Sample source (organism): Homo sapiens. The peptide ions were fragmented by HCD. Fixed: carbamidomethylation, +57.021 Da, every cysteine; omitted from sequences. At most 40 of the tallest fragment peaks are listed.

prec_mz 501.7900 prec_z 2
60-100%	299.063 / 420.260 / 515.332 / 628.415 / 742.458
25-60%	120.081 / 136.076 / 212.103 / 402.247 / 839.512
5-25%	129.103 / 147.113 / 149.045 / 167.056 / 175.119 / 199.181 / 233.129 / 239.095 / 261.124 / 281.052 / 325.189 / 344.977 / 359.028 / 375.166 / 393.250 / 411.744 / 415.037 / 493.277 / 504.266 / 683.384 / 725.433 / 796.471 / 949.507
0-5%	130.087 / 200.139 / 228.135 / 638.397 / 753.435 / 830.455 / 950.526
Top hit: YPNLIQVR (99%)
Modified residues: none
Formula: C46H75N13O12
Monoisotopic mass: 1001.5658 Da
Mass error: -0.4 ppm
Cleavages seen: 6 of 7
Source protein: ATP-dependent RNA helicase DHX30 (DHX30, Q7L2E3)
Protein positions: 1024-1031
Protein's organism: Homo sapiens
Neutral mass: 1001.565 Da
Explained peaks: imm. Y 136.076, y1 175.119, int(NL-28) 200.139, int(PN) 212.103, int(NL) 228.135, a2 233.129, b2 261.124, int(PNL) 325.189, b3 375.166, y3 402.247, y7-17(2+) 411.744, y7(2+) 420.260, parent-17(2+) 493.277, y4 515.332, y5 628.415, y6-17 725.433, y6 742.458, y7 839.512